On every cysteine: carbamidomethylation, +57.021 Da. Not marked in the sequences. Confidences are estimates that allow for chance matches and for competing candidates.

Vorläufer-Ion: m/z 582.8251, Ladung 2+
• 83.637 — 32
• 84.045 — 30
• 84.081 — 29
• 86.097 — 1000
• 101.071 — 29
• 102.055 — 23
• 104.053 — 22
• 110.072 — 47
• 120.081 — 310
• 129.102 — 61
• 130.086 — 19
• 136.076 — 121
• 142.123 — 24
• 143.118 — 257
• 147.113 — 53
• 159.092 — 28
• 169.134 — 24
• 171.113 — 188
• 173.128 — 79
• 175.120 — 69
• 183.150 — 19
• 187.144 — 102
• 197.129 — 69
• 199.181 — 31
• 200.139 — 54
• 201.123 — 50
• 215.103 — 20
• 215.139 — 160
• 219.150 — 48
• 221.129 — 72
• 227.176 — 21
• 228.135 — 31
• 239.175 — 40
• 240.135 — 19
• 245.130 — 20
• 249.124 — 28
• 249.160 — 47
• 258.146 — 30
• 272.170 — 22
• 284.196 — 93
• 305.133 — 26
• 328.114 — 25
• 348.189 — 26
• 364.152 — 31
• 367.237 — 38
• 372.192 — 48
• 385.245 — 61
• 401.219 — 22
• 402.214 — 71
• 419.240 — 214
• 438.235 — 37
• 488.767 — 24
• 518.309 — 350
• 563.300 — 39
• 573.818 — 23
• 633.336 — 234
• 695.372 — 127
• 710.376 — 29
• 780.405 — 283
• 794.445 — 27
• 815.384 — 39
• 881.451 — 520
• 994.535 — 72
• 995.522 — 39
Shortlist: {"GLITFDVPFR": 0.99}
PTMs: none | Elemental formula: C56H85N13O14 | Precursor error: +1.5 ppm | Intensity explained: 75% | Bond coverage: 7 of 9 | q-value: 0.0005 | Source protein: Small ribosomal subunit protein mS40 (PSYICH_LOCUS9215, A0A9P0CVL4) | Taxon: Psylliodes chrysocephalus | Order not shown by the fragments: G1-L2, P8-F9
Peak annotations:
| m/z | ion |
|---|---|
| 175.120 | y_1 |
| 419.240 | y_3 |
| 518.309 | y_4 |
| 633.336 | y_5 |
| 780.405 | y_6 |
| 881.451 | y_7 |
| 994.535 | y_8 |
| 171.113 | b_2 |
| 284.196 | b_3 |
| 385.245 | b_4 |
| 402.214 | y_3-NH3 |
| 488.767 | y_8-H2O^2 |
| 367.237 | b_4-H2O |
| 143.118 | a_2 |
| 573.818 | prec-H2O^2 |
| 169.134 | internal VP-CO |
| 187.144 | internal IT-CO |
| 197.129 | internal VP |
| 199.181 | internal LI-CO |
| 215.103 | internal DV |
| 215.139 | internal IT |
| 221.129 | internal TF-CO |
| 227.176 | internal LI |
| 245.130 | internal PF |
| 249.124 | internal TF |
| 364.152 | internal TFD |
| 86.097 | L/I immonium |
| 120.081 | F immonium |

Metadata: The sample derives from Psylliodes chrysocephalus. Sample details: material: whole body, adult females (pool of 4). Protein cleavage by trypsin. Tandem mass spectra were obtained on Q Exactive by means of HCD fragmentation.